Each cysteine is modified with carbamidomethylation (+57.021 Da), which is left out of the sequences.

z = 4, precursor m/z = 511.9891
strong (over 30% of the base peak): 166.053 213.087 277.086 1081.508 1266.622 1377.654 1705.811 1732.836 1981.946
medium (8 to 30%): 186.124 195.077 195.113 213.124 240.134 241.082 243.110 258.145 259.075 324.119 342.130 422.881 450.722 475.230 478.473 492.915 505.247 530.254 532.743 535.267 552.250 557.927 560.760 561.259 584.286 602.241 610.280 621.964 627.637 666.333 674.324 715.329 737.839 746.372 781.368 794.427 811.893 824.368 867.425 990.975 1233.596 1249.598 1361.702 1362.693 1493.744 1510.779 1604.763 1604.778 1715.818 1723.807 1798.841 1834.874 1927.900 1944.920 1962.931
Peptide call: KEHRDKDGDGKLNQEEM[+15.9949]
Chance of being right: 99%
Precursor error: -0.3 ppm | Share of listed intensity explained: 43% | Backbone bonds with an ion: 8 of 16 | Protein: Reticulocalbin-3 (calu-1, G5EBH7) | Residues: 235-251 | Observed mass: 2043.927 Da | Cleavage: one end was not made by the enzyme | Order not fixed by the main ion series: K1-E2, H3-D5, D7-D9, G10-K11, L12-N13, Q14-E15
Assignments: {"y1": 166.053, "b2-H2O": 240.134, "b2": 258.145, "y2-H2O": 277.086, "b11+++": 422.881, "b8-NH3++": 475.230, "b9-NH3++": 532.743, "b10-H2O++": 560.760, "b10-NH3++": 561.259, "b15+++": 584.286, "y5-CH4SO": 602.241, "b5": 666.333, "y6-CH4SO": 715.329, "b6": 794.427, "b15-NH3++": 867.425, "b9": 1081.508, "b11-NH3": 1249.598, "b11": 1266.622, "b12-H2O": 1361.702, "b12-NH3": 1362.693, "b13": 1493.744, "b14-NH3": 1604.778, "y15-CH4SO": 1723.807, "b15-H2O": 1732.836}

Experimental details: The material is from Caenorhabditis elegans. Sample details: strain: syp-4::ha(ie29); gfp::cosa-1(meIs8); genotype: HA-tagged SYP-4, GFP-tagged COSA-1; material: meiotic nuclei from germline; time: young adult (48 hours after L1); medium: peptone-enriched nematode growth medium with E. coli OP50; treatment: bait: anti-HA antibody (SYP-4::HA); extract: anti-HA immunoprecipitation, in-gel digestion. Digested with chymotrypsin.